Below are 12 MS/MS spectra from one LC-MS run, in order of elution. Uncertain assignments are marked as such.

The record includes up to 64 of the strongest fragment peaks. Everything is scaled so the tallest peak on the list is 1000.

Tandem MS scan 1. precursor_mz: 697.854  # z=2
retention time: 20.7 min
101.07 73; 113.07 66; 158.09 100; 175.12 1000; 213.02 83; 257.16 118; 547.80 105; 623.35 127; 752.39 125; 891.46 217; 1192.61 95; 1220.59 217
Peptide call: QGDSVRETFTVR (confidence 90%)
Theoretical neutral mass: 1393.6950 Da; Source protein: Large ribosomal subunit protein bL19 (rplS, A0A4Y4B2M0)
Fragment assignments: 101.07 a1; 158.09 a2; 175.12 y1; 257.16 y2-NH3; 547.80 y9^2; 623.35 y5; 752.39 y6; 891.46 y7-NH3; 1220.59 b11

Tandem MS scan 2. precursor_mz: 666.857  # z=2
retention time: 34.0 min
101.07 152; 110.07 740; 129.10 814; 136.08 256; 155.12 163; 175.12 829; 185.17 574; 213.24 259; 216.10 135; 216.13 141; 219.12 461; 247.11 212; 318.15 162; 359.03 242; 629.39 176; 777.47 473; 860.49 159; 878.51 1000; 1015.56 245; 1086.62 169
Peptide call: M(ox)VAHTGFLLTAR (confidence 85%); M(ox)VAHTGFLITAR (confidence 5%)
The I/L forms fit the peaks equally well.
Theoretical neutral mass: 1331.7020 Da
Fragment assignments, assuming the first: 110.07 immonium H; 175.12 y1; 219.12 a2; 247.11 b2; 318.15 b3; 777.47 y7; 860.49 y8-H2O; 878.51 y8; 1015.56 y9; 1086.62 y10

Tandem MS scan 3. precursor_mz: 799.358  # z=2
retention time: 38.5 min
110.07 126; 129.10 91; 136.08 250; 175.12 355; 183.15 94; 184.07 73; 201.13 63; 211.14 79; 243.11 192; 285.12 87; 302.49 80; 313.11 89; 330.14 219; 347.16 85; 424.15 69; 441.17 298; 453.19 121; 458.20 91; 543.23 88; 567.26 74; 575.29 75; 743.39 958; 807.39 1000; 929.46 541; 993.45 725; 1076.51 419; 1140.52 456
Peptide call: AGSNQFGEPASVMM(ox)R (confidence 50%); AGSNQFGEPASVM(ox)MR (confidence 40%)
The peaks do not settle the modification site.
Fragment assignments, assuming the first: 175.12 y1; 313.11 b4-NH3; 330.14 b4; 441.17 b5-NH3; 453.19 y3; 458.20 b5; 575.29 y5-CH4SO; 743.39 y7-CH4SO; 807.39 y7; 929.46 y9-CH4SO; 993.45 y9; 1076.51 y10-CH4SO; 1140.52 y10

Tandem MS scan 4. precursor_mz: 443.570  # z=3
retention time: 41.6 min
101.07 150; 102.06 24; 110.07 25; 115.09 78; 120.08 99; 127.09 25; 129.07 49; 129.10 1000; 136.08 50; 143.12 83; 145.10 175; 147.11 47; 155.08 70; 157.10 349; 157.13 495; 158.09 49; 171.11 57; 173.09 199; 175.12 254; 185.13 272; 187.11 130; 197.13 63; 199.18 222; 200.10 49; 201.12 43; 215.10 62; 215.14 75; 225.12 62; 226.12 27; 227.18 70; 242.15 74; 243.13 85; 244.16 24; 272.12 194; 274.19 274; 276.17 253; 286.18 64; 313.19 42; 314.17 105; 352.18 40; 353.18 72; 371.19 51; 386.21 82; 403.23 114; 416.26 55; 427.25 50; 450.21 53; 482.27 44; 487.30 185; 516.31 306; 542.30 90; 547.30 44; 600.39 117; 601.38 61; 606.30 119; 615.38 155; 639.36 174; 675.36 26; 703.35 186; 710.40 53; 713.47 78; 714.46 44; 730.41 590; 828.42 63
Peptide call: ALELQAPGVM(ox)QR (confidence 99%)
Theoretical neutral mass: 1327.6918 Da
Fragment assignments: 101.07 immonium Q; 102.06 immonium E; 157.13 a2; 158.09 y1-NH3; 175.12 y1; 185.13 b2; 226.12 APG internal; 286.18 a3; 313.19 LQA internal; 314.17 b3; 352.18 y6^2; 353.18 ELQ-H2O internal; 371.19 ELQ internal; 386.21 y3-CH4SO; 427.25 b4; 450.21 y3; 542.30 y5-CH4SO; 606.30 y5; 639.36 y6-CH4SO; 703.35 y6; 710.40 y7-CH4SO

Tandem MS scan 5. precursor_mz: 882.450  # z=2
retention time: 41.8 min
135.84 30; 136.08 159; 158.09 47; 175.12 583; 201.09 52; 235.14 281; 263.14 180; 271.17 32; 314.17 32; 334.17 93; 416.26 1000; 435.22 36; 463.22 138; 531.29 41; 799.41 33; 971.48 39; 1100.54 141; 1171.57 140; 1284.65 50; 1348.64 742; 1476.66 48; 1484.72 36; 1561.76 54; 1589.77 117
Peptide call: YVAELAEATREDGAIR (confidence 90%)
Theoretical neutral mass: 1762.8850 Da
Fragment assignments: 136.08 immonium Y; 158.09 y1-NH3; 175.12 y1; 201.09 AE internal; 235.14 a2; 263.14 b2; 271.17 y2-NH3; 314.17 AEL internal; 334.17 b3; 416.26 y4; 435.22 a4; 463.22 b4; 531.29 y5; 799.41 y7-NH3; 971.48 y9-NH3; 1100.54 y10-NH3; 1171.57 y11-NH3; 1284.65 y12-NH3; 1348.64 b12; 1484.72 y14-NH3; 1589.77 b15

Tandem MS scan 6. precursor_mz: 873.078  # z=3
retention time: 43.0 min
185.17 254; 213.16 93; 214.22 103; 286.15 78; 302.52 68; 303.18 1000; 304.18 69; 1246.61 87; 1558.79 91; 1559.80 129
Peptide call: LVDELSDRGFNVGGVHGDM(ox)GQDQR (confidence 60%)
Fragment assignments: 185.17 a2; 213.16 b2; 286.15 y2-NH3; 303.18 y2; 1246.61 b11; 1558.79 b15; 1559.80 b15+i

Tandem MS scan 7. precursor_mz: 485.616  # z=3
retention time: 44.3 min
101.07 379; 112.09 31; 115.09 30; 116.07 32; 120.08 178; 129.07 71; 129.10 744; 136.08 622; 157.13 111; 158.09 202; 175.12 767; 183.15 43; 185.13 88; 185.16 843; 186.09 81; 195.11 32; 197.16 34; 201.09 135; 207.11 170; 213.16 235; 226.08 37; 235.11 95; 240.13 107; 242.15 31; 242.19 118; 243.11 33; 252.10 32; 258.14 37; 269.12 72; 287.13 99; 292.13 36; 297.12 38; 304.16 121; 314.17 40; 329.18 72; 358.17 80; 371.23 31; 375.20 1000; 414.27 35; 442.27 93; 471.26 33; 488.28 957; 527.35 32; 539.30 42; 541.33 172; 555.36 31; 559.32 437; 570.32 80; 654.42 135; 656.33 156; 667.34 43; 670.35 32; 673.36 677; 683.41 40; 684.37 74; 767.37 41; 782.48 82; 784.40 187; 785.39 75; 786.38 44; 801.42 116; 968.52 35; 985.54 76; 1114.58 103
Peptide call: VLKEALQNALAER (confidence 99%)
Theoretical neutral mass: 1453.8253 Da
Fragment assignments: 101.07 immonium Q; 112.09 immonium R-NH3; 157.13 AL-CO internal; 158.09 y1-NH3; 175.12 y1; 185.13 AL internal; 185.16 a2; 186.09 NA internal; 201.09 EA internal; 213.16 b2; 240.13 KE-H2O internal; 242.15 LQ internal; 242.19 LK internal; 243.11 QN internal; 258.14 KE internal; 287.13 y2-NH3; 304.16 y2; 314.17 EAL internal; 329.18 KEA internal; 358.17 y3-NH3; 371.23 LKE internal; 375.20 y3; 442.27 LKEA internal; 471.26 y4-NH3; 488.28 y4; 541.33 b5; 559.32 y5; 654.42 b6; 656.33 y6-NH3; 673.36 y6; 782.48 b7; 784.40 y7-NH3; 801.42 y7; 968.52 y9-NH3; 985.54 y9; 1114.58 y10

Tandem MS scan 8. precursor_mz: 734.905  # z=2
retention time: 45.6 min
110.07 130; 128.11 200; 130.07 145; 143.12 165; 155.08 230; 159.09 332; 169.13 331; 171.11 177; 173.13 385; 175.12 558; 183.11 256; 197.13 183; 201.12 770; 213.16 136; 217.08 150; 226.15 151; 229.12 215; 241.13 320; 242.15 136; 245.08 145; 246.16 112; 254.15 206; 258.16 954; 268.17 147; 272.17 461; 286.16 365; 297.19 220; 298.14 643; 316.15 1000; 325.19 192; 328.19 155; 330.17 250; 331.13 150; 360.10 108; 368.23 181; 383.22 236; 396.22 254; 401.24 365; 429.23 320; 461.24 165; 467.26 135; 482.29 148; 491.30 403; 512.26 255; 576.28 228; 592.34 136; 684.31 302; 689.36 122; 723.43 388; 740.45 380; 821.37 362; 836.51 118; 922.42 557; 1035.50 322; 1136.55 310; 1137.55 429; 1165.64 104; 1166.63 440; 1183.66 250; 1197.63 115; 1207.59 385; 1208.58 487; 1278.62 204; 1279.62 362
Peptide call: WVSDQIGAIARPR (confidence 90%)
Theoretical neutral mass: 1467.7946 Da
Fragment assignments: 159.09 immonium W; 175.12 y1; 242.15 IGA internal; 258.16 a2; 272.17 y2; 286.16 b2; 331.13 SDQ internal; 482.29 y4-NH3; 491.30 y9^2; 592.34 y11^2; 723.43 y7-NH3; 740.45 y7; 836.51 y8-NH3; 1165.64 y11-H2O; 1166.63 y11-NH3; 1183.66 y11; 1197.63 b11
Probable second peptide in the scan: VTDIVAAGPVAATLTHGDEHAR [z=3] - 201.12 b2; 246.16 y2; 316.15 b3; 383.22 y3; 429.23 b4; 512.26 y4; 684.31 y6; 821.37 y7; 922.42 y8; 1035.50 y9; 1136.55 y10; 1207.59 y11; 1278.62 y12

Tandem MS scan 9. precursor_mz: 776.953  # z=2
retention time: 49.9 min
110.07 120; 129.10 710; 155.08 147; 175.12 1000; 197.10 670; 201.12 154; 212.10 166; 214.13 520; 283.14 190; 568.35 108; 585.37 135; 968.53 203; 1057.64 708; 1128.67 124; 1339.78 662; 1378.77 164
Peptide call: GRPNAPYLVPITVR (confidence 80%); GRPNAPYLVPLTVR (confidence 10%)
The I/L forms fit the peaks equally well.
Fragment assignments, assuming the first: 175.12 y1; 197.10 b2-NH3; 201.12 TV internal; 212.10 PN internal; 214.13 b2; 283.14 PNA internal; 568.35 y5-NH3; 585.37 y5; 968.53 b9; 1057.64 y9; 1128.67 y10; 1339.78 y12; 1378.77 b13

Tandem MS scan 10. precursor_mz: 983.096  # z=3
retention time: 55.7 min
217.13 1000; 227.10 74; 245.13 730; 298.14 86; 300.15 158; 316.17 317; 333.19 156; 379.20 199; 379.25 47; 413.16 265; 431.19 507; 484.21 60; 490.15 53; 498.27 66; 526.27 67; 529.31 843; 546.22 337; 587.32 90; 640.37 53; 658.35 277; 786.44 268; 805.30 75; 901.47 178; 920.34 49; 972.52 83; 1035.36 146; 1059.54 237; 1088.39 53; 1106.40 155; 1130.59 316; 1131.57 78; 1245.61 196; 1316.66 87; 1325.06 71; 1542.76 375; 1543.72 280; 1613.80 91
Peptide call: EGLPFADDSGDDDAPEADASADKEPVSAR (confidence 90%)
Theoretical neutral mass: 2946.2639 Da
Fragment assignments: 217.13 PF-CO internal; 227.10 PE internal; 245.13 PF internal; 298.14 APE internal; 300.15 b3; 316.17 y3-NH3; 333.19 y3; 379.20 b4-H2O; 413.16 DAPE internal; 431.19 PFAD internal; 484.21 PEADA internal; 526.27 b5-H2O; 529.31 y5; 546.22 PFADD internal; 658.35 y6; 786.44 y7; 901.47 y8; 972.52 y9; 1059.54 y10; 1130.59 y11; 1245.61 y12; 1316.66 y13; 1542.76 y15; 1613.80 y16

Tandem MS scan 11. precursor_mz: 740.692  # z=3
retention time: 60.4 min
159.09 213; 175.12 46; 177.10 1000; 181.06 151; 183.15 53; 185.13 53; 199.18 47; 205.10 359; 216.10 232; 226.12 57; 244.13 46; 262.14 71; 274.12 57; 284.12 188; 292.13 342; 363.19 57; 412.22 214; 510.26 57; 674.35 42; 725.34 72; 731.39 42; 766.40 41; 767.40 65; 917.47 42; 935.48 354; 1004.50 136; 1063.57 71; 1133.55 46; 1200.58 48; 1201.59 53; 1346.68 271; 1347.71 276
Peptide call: GFSQSGFYPADKPISQFTDK (confidence 90%)
Theoretical neutral mass: 2219.0535 Da
Fragment assignments: 177.10 a2; 205.10 b2; 216.10 SQ internal; 244.13 y2-H2O; 262.14 y2; 274.12 b3-H2O; 284.12 PAD internal; 292.13 b3; 363.19 y3; 412.22 PADK internal; 510.26 y4; 674.35 PISQFT internal; 725.34 y6; 917.47 y8-H2O; 935.48 y8; 1063.57 y9; 1346.68 y12

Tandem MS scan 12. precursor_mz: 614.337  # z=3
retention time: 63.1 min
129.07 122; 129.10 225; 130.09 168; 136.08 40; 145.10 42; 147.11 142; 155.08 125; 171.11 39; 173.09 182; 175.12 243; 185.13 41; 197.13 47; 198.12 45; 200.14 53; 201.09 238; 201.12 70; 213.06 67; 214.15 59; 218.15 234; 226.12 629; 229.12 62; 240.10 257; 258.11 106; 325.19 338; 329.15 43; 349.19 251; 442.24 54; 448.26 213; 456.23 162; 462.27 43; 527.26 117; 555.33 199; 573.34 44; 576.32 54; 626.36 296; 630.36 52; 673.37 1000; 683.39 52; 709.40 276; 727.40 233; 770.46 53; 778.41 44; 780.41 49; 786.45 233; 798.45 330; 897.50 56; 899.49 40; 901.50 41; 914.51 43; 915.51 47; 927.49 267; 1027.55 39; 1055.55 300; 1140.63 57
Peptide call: ARDVLATAEQLPQVMAK (confidence 99%)
Theoretical neutral mass: 1839.9877 Da
Fragment assignments: 129.10 y1-H2O; 130.09 y1-NH3; 145.10 AT-CO internal; 147.11 y1; 155.08 AT-H2O internal; 173.09 AT internal; 185.13 LA internal; 198.12 PQ-CO internal; 200.14 y2-H2O; 201.09 AE internal; 201.12 y2-NH3; 218.15 y2; 226.12 PQ internal; 240.10 EQ-H2O internal; 258.11 EQ internal; 325.19 PQV internal; 329.15 AEQ internal; 349.19 y3; 442.24 b4; 448.26 y4; 456.23 PQVM internal; 527.26 PQVMA internal; 555.33 b5; 576.32 y5; 626.36 b6; 673.37 y6; 709.40 b7-H2O; 727.40 b7; 770.46 a8; 786.45 y7; 798.45 b8; 897.50 y8-NH3; 914.51 y8; 927.49 b9; 1027.55 a10; 1055.55 b10

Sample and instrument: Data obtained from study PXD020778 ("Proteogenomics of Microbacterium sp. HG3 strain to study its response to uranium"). Species sampled: Microbacterium sp. Recorded for this sample: strain: HG3. Proteolysis: trypsin. Measured on Q Exactive HF.